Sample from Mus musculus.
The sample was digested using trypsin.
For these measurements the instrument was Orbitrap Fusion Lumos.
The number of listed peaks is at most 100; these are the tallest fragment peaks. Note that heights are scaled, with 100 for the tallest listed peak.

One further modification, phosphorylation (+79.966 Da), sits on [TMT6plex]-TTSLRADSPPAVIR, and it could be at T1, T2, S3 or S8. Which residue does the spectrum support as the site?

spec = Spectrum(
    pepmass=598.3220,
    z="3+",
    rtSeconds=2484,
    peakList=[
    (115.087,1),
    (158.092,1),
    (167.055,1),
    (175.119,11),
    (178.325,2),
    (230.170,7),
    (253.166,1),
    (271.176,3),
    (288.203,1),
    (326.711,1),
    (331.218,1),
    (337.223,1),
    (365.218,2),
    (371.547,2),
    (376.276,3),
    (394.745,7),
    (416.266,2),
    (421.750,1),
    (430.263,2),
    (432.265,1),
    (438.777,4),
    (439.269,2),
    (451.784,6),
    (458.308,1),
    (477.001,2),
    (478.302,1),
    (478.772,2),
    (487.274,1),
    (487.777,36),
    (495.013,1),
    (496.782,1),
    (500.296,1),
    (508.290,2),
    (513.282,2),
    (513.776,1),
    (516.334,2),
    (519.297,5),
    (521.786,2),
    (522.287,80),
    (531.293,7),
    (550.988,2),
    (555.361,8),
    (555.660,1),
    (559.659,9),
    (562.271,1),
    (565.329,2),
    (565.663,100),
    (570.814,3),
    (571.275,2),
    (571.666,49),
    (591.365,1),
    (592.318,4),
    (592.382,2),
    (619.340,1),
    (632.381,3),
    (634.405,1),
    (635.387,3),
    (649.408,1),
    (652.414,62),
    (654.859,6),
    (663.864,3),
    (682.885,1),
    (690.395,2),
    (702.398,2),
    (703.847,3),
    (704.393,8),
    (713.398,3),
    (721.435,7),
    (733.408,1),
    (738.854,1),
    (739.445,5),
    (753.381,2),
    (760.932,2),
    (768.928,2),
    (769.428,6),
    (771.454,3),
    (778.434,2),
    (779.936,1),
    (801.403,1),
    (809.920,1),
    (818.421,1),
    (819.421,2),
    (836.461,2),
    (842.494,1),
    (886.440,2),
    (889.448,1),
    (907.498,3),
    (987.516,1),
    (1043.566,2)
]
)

The position is S8, as in [TMT6plex]-TTSLRADS[Phospho]PPAVIR. The signal assigned to b(5)^2 at 394.745, b(7)^2 at 487.777 and b(3) at 519.297 is compatible with S8 and not with S3. Take b(5)^2 at 394.745, b(7)^2 at 487.777 and b(3) at 519.297: this evidence fits S8 and not T2. The signal assigned to b(5)^2 at 394.745, b(7)^2 at 487.777 and b(3) at 519.297 is compatible with S8 and not with T1.

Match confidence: 0.99
Fragment assignments: 565.663: p-H3PO4^3, 522.287: b(8)-H3PO4^2, 652.414: y(6), 487.777: b(7)^2, 175.119: y(1), 555.361: y(5), 704.393: b(12)-H3PO4^2, 721.435: y(7)-H3PO4, 394.745: b(5)^2, 230.170: cleaved tag, 654.859: b(11)-H3PO4^2, 519.297: b(3), 592.318: p-H2O^3, 771.454: b(5)-NH3, 703.847: b(11)^2, 907.498: y(9)-H3PO4, 632.381: b(4), 635.387: y(6)-NH3, 570.814: b(9)-H3PO4^2, 271.176: y(2)-NH3, 760.932: b(13)-H3PO4^2, 836.461: y(8)-H3PO4, 753.381: b(12)^2, 478.772: b(7)-H2O^2, 365.218: int PPAV, 1043.566: b(8)-H3PO4, 430.263: b(6)^2, 571.275: b(8)^2, 842.494: b(6)-NH3, 288.203: y(2), 158.092: y(1)-NH3, 331.218: b(1), 458.308: y(4), 562.271: b(8)-H2O^2, 809.920: b(13)^2, 432.265: b(2), 619.340: b(10)-H3PO4^2, 326.711: y(6)^2, 421.750: b(6)-NH3^2, 478.302: int PPAVI, 682.885: y(13)-H3PO4^2, 801.403: y(7)-H2O